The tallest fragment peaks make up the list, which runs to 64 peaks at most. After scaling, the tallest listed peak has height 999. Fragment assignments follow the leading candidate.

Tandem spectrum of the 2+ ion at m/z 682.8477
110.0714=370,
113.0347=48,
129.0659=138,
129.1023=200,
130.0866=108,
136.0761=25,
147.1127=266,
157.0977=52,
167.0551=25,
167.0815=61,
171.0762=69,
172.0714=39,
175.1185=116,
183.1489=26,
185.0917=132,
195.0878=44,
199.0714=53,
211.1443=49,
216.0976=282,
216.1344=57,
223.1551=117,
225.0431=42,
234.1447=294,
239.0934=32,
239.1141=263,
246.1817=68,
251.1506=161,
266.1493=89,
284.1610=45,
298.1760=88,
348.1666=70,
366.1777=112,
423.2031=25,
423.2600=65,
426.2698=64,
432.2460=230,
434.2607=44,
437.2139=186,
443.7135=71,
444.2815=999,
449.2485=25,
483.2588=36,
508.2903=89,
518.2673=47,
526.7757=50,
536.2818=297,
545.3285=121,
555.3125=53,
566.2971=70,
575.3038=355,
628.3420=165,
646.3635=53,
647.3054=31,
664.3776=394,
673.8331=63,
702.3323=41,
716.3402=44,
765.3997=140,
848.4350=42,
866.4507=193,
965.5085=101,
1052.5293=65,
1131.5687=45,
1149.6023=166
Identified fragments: 147.11 y1, 246.18 y2, 434.26 y4, 628.34 y6, 765.40 y7, 866.45 y8, 965.51 y9, 483.26 y9++, 526.78 y10++, 1149.60 y11, 575.30 y11++, 216.10 b2, 129.10 y1-H2O, 130.09 y1-NH3, 848.44 y8-H2O, 518.27 y10-NH3++, 566.30 y11-H2O++, 199.07 b2-NH3, 266.15 int PSV-H2O, 284.16 int PSV, 110.07 immonium H
Peptide call: TNPSVTHGHTSVK (99%)
PTMs: none
Formula: C57H93N19O20
Error: -2.6 ppm
Share of listed intensity explained: 37%
Backbone bonds with an ion: 9 of 12
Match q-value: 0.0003
Species: Saccharomyces cerevisiae
Observed mass: 1363.681 Da
Residues the ladder does not order: T1-N2, G8-H9, T10-S11

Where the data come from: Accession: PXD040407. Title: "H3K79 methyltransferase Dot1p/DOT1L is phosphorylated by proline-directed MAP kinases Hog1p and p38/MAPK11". The sample under study is from Saccharomyces cerevisiae. Conditions of this sample: material: purified Dot1p protein (gel band). The proteins underwent trypsin digestion. MS used: Q Exactive HF.